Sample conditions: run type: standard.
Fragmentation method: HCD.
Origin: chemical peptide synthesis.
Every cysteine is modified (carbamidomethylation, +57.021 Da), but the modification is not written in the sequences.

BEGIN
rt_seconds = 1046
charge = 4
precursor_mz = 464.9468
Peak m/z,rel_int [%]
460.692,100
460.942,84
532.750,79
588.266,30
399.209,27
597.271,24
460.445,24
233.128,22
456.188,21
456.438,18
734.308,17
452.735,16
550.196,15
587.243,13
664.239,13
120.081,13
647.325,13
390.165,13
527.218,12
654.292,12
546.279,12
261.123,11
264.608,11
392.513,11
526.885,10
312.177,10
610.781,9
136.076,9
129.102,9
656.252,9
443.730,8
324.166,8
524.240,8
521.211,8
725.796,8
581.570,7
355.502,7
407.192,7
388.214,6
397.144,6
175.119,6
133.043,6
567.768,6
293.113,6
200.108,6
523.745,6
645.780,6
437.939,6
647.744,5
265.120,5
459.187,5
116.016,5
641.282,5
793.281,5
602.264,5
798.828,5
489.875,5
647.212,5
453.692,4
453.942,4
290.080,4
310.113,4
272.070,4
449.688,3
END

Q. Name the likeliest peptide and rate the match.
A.
1) PYECNECEKTFSHR [very strong, 99%]

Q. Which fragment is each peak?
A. {"120.081": "imm F", "133.043": "imm C(cam)", "136.076": "imm Y", "175.119": "y1", "200.108": "y3^2", "233.128": "a2", "261.123": "b2", "265.120": "YE-CO internal", "272.070": "EC-H2O internal", "290.080": "EC internal", "293.113": "YE internal", "312.177": "y2", "324.166": "y5^2", "355.502": "y8^3", "388.214": "y6^2", "390.165": "b3", "399.209": "y3", "443.730": "y7-H2O^2", "452.735": "y7^2", "460.445": "precursor-H2O^4", "460.692": "precursor-NH3^4", "460.942": "precursor-NH3^4 isotope", "489.875": "y11^3", "523.745": "y8-H2O^2", "524.240": "y8-NH3^2", "532.750": "y8^2", "546.279": "y4", "550.196": "b4", "587.243": "y13^3", "588.266": "y9-H2O^2", "597.271": "y9^2", "645.780": "y10-NH3^2", "647.212": "b5-NH3", "647.325": "y5", "647.744": "b10-NH3^2", "654.292": "y10^2", "656.252": "b10^2", "664.239": "b5", "725.796": "y11-NH3^2", "734.308": "y11^2", "793.281": "b6", "798.828": "y12^2"}

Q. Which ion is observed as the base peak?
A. The peak at m/z 460.692 comes from precursor-NH3^4, that is, the whole peptide after loss of ammonia.

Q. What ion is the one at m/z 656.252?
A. Ion: b10^2. m/z: 656.252. Corresponds to the first 10 residues (PYECNECEKT), charge 2+.

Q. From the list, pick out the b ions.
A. b2, b3, b4, b5, b6 and b10.